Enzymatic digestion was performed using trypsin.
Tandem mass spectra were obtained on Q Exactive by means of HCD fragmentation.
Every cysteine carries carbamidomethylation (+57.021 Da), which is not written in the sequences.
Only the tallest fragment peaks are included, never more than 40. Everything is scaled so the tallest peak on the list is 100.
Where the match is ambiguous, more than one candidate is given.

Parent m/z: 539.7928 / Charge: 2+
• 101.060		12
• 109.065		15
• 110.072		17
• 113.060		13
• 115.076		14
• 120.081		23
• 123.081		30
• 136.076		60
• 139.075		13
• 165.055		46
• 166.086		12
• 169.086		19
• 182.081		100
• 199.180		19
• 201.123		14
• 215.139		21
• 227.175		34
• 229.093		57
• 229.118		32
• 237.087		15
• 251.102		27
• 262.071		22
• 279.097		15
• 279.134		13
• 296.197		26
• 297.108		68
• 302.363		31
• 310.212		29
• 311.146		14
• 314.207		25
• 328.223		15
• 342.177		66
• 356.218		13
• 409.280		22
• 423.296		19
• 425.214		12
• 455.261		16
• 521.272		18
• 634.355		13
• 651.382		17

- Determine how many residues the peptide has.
  9 residues in total.

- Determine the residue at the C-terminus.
  Tyrosine (Y)

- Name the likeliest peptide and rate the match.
  NNILTIIDY
Confidence in the match: 99%

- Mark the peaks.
  182.081 → y1
297.108 → y2
229.093 → b2
342.177 → b3
455.261 → b4
279.097 → y2-H2O
651.382 → b6-H2O
310.212 → internal ILT-H2O
328.223 → internal ILT
136.076 → imm. Y

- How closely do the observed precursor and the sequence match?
  The calculated value is m/z 539.7926, and the resulting error is +0.4 ppm.

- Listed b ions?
  b2, b3 and b4.